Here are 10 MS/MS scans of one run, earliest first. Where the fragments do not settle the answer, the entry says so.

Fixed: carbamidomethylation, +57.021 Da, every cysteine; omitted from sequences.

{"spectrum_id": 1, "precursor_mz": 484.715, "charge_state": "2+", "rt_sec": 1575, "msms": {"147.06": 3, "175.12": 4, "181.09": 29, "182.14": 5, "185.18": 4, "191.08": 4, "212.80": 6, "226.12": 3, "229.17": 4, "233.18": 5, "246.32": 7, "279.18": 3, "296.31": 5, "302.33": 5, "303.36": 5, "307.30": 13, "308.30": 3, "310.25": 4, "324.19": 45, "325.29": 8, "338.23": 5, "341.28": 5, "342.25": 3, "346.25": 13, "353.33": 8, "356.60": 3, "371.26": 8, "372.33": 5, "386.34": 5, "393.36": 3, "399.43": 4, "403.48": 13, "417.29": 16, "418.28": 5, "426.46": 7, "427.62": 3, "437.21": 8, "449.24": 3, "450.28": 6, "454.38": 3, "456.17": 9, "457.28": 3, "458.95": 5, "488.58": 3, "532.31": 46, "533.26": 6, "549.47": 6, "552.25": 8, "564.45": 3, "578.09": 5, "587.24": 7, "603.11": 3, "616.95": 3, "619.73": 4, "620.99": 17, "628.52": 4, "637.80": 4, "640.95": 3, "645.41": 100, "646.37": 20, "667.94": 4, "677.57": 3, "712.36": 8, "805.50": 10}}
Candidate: YCLDNGAR
Posterior probability: 99%
Theoretical neutral mass: 967.4182 Da; Source protein: Phosphoglycerate kinase 2 (PGK2, Q6RI85); Protein's organism: Sus scrofa; Residues whose order the peaks leave open: none
Interpreted peaks:
175.12: y1+
229.17: y2-NH3+
246.32: y2+
303.36: y3+
324.19: b2+
403.48: y7++
417.29: y4+
418.28: y4+ isotope
437.21: b3+
532.31: y5+
533.26: y5+ isotope
552.25: b4+
645.41: y6+
646.37: y6+ isotope
805.50: y7+

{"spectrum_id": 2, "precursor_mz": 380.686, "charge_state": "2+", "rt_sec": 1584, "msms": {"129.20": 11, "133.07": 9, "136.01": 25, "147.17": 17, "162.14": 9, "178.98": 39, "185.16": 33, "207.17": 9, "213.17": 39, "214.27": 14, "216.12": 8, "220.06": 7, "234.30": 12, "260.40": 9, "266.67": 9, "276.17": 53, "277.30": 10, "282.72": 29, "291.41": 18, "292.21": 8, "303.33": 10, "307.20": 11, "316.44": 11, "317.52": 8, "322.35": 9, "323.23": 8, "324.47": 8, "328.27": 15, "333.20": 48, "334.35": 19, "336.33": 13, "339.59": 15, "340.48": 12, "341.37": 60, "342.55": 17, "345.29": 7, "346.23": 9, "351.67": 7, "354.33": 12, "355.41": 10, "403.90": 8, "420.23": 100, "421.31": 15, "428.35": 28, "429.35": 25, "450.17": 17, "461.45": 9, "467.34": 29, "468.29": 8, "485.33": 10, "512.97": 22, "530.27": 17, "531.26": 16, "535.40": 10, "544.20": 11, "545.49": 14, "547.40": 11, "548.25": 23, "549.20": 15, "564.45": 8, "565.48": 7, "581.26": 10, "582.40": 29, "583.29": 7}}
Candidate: VIQSGPC
Posterior probability: 95%
Theoretical neutral mass: 759.3585 Da; Residues whose order the peaks leave open: V1-I2
Interpreted peaks:
178.98: y1+
185.16: a2+
213.17: b2+
276.17: y2+
333.20: y3+
341.37: b3+
420.23: y4+
421.31: y4+ isotope
428.35: b4+
467.34: b5-H2O+
485.33: b5+
530.27: y5-H2O+
548.25: y5+
564.45: b6-H2O+
582.40: b6+
583.29: b6+ isotope

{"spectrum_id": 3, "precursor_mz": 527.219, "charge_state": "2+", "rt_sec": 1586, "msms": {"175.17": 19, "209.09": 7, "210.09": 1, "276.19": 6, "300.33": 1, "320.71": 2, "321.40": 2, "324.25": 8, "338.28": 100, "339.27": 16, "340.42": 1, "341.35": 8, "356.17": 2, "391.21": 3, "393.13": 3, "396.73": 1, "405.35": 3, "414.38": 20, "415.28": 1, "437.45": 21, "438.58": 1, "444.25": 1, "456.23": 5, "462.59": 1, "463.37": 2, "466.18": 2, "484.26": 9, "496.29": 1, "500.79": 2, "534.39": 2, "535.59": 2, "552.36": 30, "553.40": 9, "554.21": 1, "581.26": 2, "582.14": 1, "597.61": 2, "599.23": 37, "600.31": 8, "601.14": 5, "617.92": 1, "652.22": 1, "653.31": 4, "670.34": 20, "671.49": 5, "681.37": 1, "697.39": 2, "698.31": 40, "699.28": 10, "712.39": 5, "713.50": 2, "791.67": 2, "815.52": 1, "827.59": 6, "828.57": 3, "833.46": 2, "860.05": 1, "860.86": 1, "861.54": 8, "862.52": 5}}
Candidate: EPDCDVYR
Posterior probability: 98%
Theoretical neutral mass: 1052.4233 Da; Residues whose order the peaks leave open: E1-P2
Interpreted peaks:
175.17: y1+
209.09: b2-H2O+
324.25: b3-H2O+
338.28: y2+
405.35: y6-H2O++
414.38: y6++
437.45: y3+
438.58: y3+ isotope
484.26: b4-H2O+
552.36: y4+
553.40: y4+ isotope
599.23: b5-H2O+
600.31: b5-H2O+ isotope
698.31: b6-H2O+
699.28: b6-H2O+ isotope
712.39: y5+
713.50: y5+ isotope
861.54: b7-H2O+
862.52: b7-H2O+ isotope

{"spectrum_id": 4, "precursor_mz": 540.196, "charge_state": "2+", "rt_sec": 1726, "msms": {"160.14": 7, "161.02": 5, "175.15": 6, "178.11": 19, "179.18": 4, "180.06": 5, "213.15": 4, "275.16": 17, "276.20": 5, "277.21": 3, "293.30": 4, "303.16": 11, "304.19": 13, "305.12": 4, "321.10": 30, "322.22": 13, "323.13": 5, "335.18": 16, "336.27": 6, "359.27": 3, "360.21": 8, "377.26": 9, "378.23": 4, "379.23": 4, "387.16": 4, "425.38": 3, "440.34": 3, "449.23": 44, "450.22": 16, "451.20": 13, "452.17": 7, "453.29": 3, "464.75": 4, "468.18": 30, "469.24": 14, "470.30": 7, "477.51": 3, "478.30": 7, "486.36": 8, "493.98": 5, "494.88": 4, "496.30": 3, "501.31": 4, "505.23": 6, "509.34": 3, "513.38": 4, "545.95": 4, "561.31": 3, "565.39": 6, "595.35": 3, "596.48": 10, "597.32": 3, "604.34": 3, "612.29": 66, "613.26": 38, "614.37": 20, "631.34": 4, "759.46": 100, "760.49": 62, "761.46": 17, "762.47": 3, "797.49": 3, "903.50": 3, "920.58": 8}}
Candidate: CCFYNCR
Posterior probability: 99%
Theoretical neutral mass: 1078.3783 Da; Source protein: WAP domain-containing protein (A0A8D0XEN3); Protein's organism: Sus scrofa; Residues whose order the peaks leave open: none
Interpreted peaks:
175.15: y1+
303.16: b2-H2O+
321.10: b2+
335.18: y2+
449.23: y3+
468.18: b3+
595.35: y4-NH3+
612.29: y4+
631.34: b4+
759.46: y5+
760.49: y5+ isotope

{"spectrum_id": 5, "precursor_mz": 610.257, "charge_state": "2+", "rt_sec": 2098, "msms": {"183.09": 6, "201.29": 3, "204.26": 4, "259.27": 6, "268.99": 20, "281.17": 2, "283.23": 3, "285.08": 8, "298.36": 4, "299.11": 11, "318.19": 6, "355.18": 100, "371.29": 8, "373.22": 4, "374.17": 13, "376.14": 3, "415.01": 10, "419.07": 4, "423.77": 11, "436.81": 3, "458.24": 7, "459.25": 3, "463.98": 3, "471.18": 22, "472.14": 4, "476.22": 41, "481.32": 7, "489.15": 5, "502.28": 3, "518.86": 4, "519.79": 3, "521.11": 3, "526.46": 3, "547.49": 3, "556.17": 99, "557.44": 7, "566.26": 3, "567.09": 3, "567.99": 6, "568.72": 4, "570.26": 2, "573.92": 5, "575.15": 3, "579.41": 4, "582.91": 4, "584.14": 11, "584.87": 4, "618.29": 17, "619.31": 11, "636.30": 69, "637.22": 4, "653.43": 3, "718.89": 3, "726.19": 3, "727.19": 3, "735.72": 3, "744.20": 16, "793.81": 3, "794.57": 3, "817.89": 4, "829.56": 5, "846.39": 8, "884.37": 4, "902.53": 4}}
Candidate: (-17.03)-QM(+15.99)DPICGTNGK
Posterior probability: 99%
Theoretical neutral mass: 1218.5009 Da; Source protein: Seminal plasma acrosin inhibitor A1 (P00999); Protein's organism: Sus scrofa; Residues whose order the peaks leave open: Q1-D3, G7-T8, G10-K11
Interpreted peaks:
204.26: y2+
318.19: y3+
374.17: b3+
415.01: y8-H2O++
423.77: y8++
458.24: y5-H2O+
471.18: b4+
472.14: b4+ isotope
476.22: y5+
566.26: b5-H2O+
584.14: b5+
618.29: y6-H2O+
636.30: y6+
637.22: y6+ isotope
726.19: b6-H2O+
744.20: b6+
846.39: y8+
884.37: b8-H2O+

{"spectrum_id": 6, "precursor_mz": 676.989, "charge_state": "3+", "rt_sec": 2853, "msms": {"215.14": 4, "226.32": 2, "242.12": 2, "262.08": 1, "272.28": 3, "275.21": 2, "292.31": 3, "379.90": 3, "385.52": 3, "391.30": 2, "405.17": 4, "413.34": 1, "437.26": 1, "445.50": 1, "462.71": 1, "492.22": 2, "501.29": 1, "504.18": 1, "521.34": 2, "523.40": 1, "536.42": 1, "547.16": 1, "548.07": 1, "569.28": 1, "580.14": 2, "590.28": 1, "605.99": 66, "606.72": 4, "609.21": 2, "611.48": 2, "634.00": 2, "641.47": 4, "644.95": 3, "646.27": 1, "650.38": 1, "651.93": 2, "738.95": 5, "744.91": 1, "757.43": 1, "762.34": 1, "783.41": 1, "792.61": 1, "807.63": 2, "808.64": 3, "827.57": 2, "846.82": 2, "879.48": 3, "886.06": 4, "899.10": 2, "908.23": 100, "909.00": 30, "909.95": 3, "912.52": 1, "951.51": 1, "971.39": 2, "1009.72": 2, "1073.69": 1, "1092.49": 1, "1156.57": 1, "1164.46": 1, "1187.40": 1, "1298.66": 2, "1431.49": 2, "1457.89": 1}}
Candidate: TIPTKEQCTYFCDLPR
Posterior probability: 90%
Theoretical neutral mass: 2027.9445 Da; Source protein: WAP domain-containing protein (WFDC10AL, A0A8D0J2P9); Protein's organism: Sus scrofa; Residues whose order the peaks leave open: T1-I2, P3-D13, P15-R16
Interpreted peaks:
215.14: b2+
272.28: y2+
385.52: y3+
521.34: b9-H2O++
605.99: y14+++
879.48: b14++
899.10: y14-H2O++
908.23: y14++

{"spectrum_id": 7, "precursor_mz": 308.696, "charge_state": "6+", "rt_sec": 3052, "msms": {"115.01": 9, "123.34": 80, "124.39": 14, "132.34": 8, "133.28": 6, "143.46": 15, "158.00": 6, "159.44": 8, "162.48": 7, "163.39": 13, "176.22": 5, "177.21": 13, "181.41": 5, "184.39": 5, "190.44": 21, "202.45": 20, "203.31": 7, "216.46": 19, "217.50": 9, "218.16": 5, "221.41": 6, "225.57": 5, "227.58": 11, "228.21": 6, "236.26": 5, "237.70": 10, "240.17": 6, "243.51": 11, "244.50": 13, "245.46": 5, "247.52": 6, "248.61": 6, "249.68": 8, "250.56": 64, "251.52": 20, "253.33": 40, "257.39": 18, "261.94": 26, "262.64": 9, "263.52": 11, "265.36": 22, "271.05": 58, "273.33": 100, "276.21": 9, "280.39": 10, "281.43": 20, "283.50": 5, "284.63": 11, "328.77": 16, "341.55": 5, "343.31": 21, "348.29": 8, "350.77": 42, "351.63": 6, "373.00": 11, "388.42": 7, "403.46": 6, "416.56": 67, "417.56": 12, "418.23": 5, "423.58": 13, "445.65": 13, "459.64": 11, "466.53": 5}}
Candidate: no confident match

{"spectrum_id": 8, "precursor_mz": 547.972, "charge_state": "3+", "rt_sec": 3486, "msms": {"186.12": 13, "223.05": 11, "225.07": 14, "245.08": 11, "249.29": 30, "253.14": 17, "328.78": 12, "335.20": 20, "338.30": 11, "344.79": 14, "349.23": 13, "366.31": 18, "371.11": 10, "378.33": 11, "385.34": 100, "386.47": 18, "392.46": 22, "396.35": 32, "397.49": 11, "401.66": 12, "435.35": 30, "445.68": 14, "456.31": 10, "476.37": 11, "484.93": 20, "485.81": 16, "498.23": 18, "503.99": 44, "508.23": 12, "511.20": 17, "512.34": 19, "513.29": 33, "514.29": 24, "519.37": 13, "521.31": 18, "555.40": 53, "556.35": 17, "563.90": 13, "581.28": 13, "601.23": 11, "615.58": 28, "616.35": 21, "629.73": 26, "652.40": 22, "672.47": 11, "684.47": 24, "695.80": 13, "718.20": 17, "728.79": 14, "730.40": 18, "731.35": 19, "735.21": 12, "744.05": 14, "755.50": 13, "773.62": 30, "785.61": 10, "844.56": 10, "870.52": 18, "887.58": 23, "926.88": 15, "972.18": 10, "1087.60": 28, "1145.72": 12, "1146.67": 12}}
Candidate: GVIGTM(+15.99)VVNAEGIPIR
Posterior probability: 90%
Theoretical neutral mass: 1640.8920 Da; Source protein: Dynein light chain roadblock-type 2 (DYNLRB2, A0A8D0JX90); Protein's organism: Sus scrofa; Residues whose order the peaks leave open: G1-V7, G12-I13, P14-R16
Interpreted peaks:
378.33: y7++ or b8-H2O++
385.34: y3+
386.47: y3+ isotope
435.35: y8++ or b9-H2O++
484.93: y9++
555.40: y5+
556.35: y5+ isotope
563.90: b12-H2O++
684.47: y6+
755.50: y7+
773.62: b8+
887.58: b9+
1087.60: b11+

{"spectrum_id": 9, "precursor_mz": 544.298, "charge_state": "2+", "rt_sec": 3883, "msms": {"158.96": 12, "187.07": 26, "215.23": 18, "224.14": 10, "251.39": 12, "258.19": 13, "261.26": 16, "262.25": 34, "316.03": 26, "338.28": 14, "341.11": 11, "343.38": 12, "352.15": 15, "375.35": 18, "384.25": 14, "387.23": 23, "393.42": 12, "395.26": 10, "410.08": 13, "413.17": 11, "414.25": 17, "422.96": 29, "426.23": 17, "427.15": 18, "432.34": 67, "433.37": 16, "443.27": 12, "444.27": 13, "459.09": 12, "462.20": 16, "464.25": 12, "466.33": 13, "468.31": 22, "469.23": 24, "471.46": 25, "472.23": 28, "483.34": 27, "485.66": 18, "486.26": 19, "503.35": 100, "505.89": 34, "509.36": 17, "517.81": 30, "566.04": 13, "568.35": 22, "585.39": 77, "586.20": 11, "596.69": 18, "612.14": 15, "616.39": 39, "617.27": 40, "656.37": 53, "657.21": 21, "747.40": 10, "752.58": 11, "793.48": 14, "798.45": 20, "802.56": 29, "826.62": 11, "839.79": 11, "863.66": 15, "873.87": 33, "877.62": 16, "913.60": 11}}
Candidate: DVAWIAGISR
Posterior probability: 99%
Theoretical neutral mass: 1086.5822 Da; Source protein: Barrier-to-autointegration factor-like protein (BANF2, A0A8D1IH57); Protein's organism: Sus scrofa; Residues whose order the peaks leave open: D1-V2
Interpreted peaks:
215.23: b2+
258.19: a3+
262.25: y2+
375.35: y3+
432.34: y4+
433.37: y4+ isotope
444.27: a4+
472.23: b4+
503.35: y5+
585.39: b5+
586.20: b5+ isotope
616.39: y6+
656.37: b6+
657.21: b6+ isotope
802.56: y7+
913.60: b9+

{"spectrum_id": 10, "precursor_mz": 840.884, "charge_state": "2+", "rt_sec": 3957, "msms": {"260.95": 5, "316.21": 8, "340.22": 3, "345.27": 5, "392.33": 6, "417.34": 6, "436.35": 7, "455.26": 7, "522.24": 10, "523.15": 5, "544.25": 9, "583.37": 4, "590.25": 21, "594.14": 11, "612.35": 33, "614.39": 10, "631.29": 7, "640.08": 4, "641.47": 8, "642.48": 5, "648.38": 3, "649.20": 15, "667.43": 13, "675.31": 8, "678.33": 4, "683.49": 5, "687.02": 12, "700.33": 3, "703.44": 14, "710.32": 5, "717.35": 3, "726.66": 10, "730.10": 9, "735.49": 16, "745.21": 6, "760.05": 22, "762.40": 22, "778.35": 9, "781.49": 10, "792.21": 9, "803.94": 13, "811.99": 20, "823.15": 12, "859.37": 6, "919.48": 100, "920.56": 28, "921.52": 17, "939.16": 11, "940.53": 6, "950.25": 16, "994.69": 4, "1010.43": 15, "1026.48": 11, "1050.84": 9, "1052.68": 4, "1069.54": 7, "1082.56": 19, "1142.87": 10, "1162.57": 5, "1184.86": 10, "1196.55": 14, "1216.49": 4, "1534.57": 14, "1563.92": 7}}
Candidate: not identified

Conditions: The sample derives from Sus scrofa domesticus. The study characterises the proteomes of boar epididymal spermatozoa, ejaculated spermatozoa and seminal plasma to identify seminal plasma proteins bound to ejaculated sperm. Pooled samples from several boars were separated by SDS-PAGE into 20 gel bands each, and each band was analysed by nanoLC-MS/MS, in technical triplicate for the sperm samples. SDS protein extraction, SDS-PAGE (4-20%) cut into 20 bands, in-gel digestion, C18 zip-tip cleanup; nanoLC (PepMap C18 50 cm, 90 min gradient) on LTQ Orbitrap Velos, positive DDA top-20 CID. Conditions of this sample: strain: Pietrain; material: ejaculated spermatozoa; health: mature fertile; fraction: gel band 19; extract: SDS extraction, SDS-PAGE in-gel tryptic digest. Enzymatic digestion was performed using trypsin. Instrument: LTQ Orbitrap Velos (fragmentation by CID). Fragment tolerance: 0.5 m/z.